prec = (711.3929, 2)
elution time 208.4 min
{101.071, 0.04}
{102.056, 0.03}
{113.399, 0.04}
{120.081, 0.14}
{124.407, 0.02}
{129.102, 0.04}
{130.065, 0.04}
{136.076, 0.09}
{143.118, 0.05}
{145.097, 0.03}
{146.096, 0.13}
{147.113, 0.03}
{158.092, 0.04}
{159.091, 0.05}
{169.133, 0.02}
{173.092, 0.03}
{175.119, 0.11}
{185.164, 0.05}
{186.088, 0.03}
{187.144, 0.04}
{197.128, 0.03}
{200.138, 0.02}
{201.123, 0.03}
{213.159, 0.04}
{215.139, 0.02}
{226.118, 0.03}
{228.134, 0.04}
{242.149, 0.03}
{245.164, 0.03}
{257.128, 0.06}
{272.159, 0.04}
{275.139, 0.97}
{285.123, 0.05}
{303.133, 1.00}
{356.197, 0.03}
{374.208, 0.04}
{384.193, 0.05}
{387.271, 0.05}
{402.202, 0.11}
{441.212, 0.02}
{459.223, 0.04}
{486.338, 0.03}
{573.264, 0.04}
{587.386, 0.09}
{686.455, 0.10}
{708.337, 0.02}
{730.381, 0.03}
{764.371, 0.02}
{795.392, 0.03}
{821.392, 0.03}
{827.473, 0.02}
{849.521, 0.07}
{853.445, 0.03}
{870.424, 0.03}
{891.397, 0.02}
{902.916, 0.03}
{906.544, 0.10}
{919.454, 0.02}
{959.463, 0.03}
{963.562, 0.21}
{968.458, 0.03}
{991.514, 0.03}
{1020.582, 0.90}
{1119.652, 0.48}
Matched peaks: y1 (175.119); y3 (387.271); y4 (486.338); y5 (587.386); y6 (686.455); y7 (849.521); y8 (906.544); y9 (963.562); y10 (1020.582); y11 (1119.652); b2 (303.133); b3 (402.202); b4 (459.223); b6 (573.264); y1-17 (158.092); b2-18 (285.123); b3-18 (384.193); b4-18 (441.212); a2 (275.139); a3 (374.208); int VL-28 (185.164); int VT (201.123); int VL (213.159); Imm-E (102.056); Imm-F (120.081); Imm-Y (136.076)
First choice: [+26.0157]-EFVGGGYVTVLVR
Confidence in the match: 80%
Could also be: another sequence or form [20%]

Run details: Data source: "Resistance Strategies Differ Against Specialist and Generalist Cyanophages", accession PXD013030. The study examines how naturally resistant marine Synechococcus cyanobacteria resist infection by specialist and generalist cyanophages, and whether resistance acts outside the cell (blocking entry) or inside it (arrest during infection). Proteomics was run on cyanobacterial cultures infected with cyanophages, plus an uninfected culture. Conditions of this sample: organism: Synechococcus; treatment: cyanophage infection. The proteins underwent trypsin digestion. Fragmentation by HCD; spectra measured on Q Exactive.